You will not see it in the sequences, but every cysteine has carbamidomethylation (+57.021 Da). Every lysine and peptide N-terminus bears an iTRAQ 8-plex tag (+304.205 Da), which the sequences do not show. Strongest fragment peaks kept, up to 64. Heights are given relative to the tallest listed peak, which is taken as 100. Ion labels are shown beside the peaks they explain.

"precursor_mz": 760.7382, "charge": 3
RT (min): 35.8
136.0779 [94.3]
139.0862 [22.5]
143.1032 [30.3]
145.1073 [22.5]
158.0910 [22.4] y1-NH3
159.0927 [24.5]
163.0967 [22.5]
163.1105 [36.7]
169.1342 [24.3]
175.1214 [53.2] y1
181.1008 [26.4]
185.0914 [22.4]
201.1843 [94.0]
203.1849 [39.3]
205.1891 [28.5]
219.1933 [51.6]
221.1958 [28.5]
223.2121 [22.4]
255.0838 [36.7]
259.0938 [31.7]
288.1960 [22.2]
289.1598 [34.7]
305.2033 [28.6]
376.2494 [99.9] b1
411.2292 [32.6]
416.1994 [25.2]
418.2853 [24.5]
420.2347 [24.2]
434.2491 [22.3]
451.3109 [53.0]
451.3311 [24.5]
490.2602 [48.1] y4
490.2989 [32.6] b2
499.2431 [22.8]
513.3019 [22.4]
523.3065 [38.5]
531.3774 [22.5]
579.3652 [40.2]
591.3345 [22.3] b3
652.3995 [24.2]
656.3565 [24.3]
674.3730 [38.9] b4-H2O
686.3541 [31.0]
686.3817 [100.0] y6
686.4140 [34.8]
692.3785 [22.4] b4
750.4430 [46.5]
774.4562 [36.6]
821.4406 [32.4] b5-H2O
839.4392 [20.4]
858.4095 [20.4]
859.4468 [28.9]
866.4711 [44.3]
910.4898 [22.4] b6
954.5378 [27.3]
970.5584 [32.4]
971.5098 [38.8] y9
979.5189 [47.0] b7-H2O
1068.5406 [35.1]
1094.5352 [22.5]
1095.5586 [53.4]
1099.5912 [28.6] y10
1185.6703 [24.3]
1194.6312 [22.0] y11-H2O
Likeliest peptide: ANTTFASAIQIGDPVSIDR (0.99)
Formula: C92[13C]7H162N27[15N]O33; Theoretical neutral mass: 2279.2064 Da; Intensity explained: 28%; Cleavages seen: 10 of 18; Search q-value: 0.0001; Measured neutral mass: 2279.193 Da; Order taken from the database: F5-A6, S7-I9, I11-D13, P14-V15, S16-D18

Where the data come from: Sample species: Arachis hypogaea. Sample details: run type: fraction series; material: shell; extract: high-pH reversed-phase peptide fraction; itraq channels: mixed treatment conditions. The proteins underwent trypsin digestion. The measurements were made on TripleTOF 5600.